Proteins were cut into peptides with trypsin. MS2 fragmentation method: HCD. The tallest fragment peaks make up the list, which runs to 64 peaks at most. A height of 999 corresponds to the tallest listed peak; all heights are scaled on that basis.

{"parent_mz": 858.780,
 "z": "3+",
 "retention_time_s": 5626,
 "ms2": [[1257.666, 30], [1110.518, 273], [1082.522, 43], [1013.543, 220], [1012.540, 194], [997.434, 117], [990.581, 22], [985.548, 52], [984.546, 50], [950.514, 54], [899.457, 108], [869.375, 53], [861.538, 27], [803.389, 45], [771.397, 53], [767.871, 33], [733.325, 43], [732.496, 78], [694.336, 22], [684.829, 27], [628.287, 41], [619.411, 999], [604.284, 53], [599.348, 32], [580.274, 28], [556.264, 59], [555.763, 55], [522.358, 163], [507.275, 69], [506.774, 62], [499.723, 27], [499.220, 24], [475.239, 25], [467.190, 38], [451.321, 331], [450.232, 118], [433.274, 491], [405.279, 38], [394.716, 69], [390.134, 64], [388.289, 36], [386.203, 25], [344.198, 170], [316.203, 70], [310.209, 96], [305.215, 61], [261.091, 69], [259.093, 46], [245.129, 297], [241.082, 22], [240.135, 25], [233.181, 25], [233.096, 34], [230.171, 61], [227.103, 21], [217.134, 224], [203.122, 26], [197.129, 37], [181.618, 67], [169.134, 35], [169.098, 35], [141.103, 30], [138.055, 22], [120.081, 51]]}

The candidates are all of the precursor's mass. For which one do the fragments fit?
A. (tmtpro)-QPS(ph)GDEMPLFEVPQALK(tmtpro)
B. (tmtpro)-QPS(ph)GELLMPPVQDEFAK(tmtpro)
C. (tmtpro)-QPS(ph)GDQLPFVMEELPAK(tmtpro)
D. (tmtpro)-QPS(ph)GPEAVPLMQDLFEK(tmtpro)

C, i.e. (tmtpro)-QPS(ph)GDQLPFVMEELPAK(tmtpro).

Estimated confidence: 99%
Annotated peaks:
y1 451.321
y2 522.358
y3 619.411
y3++ 310.209
y4 732.496
y5 861.538
y6 990.581
b1 433.274
b5 869.375
b6 997.434
b7 1110.518
b3-H3PO4 599.348
b5-H3PO4 771.397
b6-H3PO4 899.457
b7-H3PO4 1012.540
a1 405.279
a7 1082.522
internal-PA-CO 141.103
internal-PA 169.098
internal-PF-CO 217.134
internal-ME-CO 233.096
internal-EE-H2O 241.082
internal-PF 245.129
internal-EE 259.093
internal-ME 261.091
internal-PFV 344.198
internal-MEE 390.134
internal-PFVM 475.239
internal-PFVME 604.284
internal-PFVMEE 733.325
imm(F) 120.081
tag ion 305.215
b7-H3PO4 isotope 1013.543